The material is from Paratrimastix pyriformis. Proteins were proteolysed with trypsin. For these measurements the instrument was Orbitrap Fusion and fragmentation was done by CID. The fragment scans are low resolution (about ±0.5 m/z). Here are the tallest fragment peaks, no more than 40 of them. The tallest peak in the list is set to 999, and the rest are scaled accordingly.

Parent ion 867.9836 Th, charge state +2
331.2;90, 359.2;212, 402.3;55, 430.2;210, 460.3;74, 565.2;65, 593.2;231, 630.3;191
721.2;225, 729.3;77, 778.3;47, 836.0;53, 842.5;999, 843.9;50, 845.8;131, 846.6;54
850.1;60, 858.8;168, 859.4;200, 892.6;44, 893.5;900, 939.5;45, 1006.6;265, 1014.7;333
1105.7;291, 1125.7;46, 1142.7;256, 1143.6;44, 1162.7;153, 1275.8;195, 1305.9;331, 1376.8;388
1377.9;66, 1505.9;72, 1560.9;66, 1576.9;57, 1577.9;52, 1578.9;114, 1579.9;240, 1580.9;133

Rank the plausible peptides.
(tmt)-EAYQGDLVGITLAR
Assignment confidence: 99%
Other candidates: none found

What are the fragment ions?
y4 (460.3); y6 (630.3); y7 (729.3); y8 (842.5); y10 (1014.7); y11 (1142.7); y12 (1305.9); y13 (1376.8); b2 (430.2); b3 (593.2); b4 (721.2); b5 (778.3); b6 (893.5); b7 (1006.6); b8 (1105.7); b9 (1162.7); b10 (1275.8); b13 (1560.9); y9-H2O (939.5); y11-NH3 (1125.7); a1 (331.2); a2 (402.3); a3 (565.2); b1 or y3 (359.2); precursor-H2O 2+ (858.8); y11 isotope (1143.6); y13 isotope (1377.9)

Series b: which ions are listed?
b2, b3, b4, b5, b6, b7, b8, b9, b10 and b13.

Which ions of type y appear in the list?
y4, y6, y7, y8, y10, y11, y12 and y13.

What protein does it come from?
Translation elongation factor 1-alpha (PAPYR_2091, A0ABQ8UT54), residues 462 to 475.